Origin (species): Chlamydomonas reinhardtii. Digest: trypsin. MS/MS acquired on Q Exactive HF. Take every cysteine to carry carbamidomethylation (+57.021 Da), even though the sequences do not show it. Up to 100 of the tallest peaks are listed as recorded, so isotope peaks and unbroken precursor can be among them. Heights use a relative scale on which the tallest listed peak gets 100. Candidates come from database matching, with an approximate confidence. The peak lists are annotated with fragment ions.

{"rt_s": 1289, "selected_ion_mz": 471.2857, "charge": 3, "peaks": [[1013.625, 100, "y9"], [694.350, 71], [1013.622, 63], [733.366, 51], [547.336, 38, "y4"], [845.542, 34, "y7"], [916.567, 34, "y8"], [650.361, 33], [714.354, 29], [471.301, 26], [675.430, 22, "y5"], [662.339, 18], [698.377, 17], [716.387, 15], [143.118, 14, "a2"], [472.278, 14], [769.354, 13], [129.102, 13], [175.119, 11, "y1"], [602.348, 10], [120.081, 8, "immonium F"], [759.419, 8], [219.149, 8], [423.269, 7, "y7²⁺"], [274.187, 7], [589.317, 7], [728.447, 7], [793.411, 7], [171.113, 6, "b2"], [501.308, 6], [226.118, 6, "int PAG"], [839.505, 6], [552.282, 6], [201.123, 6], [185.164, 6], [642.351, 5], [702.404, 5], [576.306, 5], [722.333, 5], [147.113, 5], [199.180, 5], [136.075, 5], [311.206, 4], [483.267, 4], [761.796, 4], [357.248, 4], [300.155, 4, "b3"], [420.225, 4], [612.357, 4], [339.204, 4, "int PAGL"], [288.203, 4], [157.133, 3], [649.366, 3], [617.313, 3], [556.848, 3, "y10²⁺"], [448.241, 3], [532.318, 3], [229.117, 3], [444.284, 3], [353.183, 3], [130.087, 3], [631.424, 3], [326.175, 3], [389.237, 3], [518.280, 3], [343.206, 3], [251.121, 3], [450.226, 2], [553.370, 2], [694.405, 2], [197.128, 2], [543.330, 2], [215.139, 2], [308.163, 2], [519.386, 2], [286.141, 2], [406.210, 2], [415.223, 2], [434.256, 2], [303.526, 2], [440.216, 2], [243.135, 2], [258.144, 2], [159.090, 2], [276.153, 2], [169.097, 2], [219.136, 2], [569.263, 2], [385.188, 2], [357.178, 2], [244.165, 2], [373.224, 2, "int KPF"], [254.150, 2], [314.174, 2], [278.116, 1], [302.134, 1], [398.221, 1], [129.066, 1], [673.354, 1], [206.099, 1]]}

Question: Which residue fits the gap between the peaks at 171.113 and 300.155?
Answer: That is a gap of 129.042, so it matches glutamate (E) (residue mass 129.043).

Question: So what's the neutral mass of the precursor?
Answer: With 1.00728 as the proton mass, (m/z − 1.00728) × 3 = 1410.835 Da.

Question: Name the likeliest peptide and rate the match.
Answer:
1. AVEVPAGLKPFKR, probability 99%

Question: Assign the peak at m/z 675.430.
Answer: For m/z 675.430, the assignment is y5: the last 5 residues (KPFKR), charge 1+.